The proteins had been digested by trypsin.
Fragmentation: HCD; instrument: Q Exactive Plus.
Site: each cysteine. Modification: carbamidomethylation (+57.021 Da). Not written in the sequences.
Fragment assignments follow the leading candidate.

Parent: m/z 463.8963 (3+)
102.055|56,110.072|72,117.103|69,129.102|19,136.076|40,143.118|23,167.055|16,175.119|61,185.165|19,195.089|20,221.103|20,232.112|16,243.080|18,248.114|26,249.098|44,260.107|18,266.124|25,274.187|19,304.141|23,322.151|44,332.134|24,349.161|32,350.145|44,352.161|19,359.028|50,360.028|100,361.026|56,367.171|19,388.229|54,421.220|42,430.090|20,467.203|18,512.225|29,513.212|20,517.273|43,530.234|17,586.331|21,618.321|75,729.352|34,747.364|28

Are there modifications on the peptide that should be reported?
No, none.

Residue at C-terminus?
Arginine, R.

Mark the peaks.
175.119,y1
274.187,y2
388.229,y3
517.273,y4
618.321,y5
747.364,y6
266.124,b2
367.171,b3
530.234,b4
729.352,y6-H2O
248.114,b2-H2O
249.098,b2-NH3
349.161,b3-H2O
350.145,b3-NH3
512.225,b4-H2O
513.212,b4-NH3
102.055,imm(E)
110.072,imm(H)
136.076,imm(Y)

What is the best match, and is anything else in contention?
1. QHTYIETENVR (99%)

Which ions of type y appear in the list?
y1, y2, y3, y4, y5 and y6.

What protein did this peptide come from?
Coatomer subunit delta (At5g05010, Q93Y22), residues 45 to 55 (other genes whose proteins hold it: 1).

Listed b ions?
b2, b3 and b4.

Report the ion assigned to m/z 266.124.
The ion at m/z 266.124 is b2, corresponding to the first 2 residues (QH), charge 1+.